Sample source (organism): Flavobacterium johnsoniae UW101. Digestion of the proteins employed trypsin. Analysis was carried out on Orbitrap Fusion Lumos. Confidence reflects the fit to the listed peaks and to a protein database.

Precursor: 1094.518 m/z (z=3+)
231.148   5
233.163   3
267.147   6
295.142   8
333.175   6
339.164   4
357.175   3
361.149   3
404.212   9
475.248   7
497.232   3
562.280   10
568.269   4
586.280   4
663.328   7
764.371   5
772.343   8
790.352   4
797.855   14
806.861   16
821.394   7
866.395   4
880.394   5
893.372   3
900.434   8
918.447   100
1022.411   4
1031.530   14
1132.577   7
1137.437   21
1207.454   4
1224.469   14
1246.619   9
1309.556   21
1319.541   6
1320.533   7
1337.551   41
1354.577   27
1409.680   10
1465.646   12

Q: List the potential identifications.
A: DTNNEYREDSLKFFIYNTLPGTTSAAGEK
Confidence in the match: almost certain

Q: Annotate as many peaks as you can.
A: 333.175: y3, 404.212: y4, 475.248: y5, 562.280: y6, 663.328: y7, 764.371: y8, 821.394: y9, 918.447: y10, 1031.530: y11, 1132.577: y12, 1246.619: y13, 1409.680: y14, 893.372: b7, 1022.411: b8, 1137.437: b9, 1224.469: b10, 1337.551: b11, 1465.646: b12, 806.861: b13 2+, 880.394: b14 2+, 900.434: y10-H2O, 1319.541: b11-H2O, 1320.533: b11-NH3, 797.855: b13-H2O 2+, 1309.556: a11, 267.147: FF-CO internal, 295.142: FF internal, 357.175: PGTT internal

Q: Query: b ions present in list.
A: b7, b8, b9, b10, b11, b12, b13 and b14.

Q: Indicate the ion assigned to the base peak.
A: m/z 918.447: y10, the last 10 residues (PGTTSAAGEK), charge 1+.

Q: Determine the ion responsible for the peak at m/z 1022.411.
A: Assignment for m/z 1022.411: b8, i.e. the first 8 residues (DTNNEYRE), charge 1+.